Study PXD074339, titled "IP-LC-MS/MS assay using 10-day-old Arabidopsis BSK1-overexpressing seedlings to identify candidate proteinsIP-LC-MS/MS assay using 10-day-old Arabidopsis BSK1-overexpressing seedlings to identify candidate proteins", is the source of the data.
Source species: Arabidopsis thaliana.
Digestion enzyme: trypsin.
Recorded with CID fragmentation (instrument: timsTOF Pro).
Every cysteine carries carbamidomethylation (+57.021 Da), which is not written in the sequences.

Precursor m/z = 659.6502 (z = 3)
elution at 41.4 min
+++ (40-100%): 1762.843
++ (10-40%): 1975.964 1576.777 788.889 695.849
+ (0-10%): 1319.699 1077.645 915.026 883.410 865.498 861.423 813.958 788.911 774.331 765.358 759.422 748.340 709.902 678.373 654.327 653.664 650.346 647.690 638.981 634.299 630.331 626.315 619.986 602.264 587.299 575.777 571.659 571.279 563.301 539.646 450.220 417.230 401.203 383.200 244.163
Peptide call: TLGEWAGLCKIDSEGNAR, low, 60%
Peak labels: b4-H2O (383.200) | b4 (401.203) | y4 (417.230) | p-H2O+++ (653.664) | y13++ (695.849) | y7 (748.340) | y14++ (788.889) | y8 (861.423) | y14 (1576.777) | y16 (1762.843)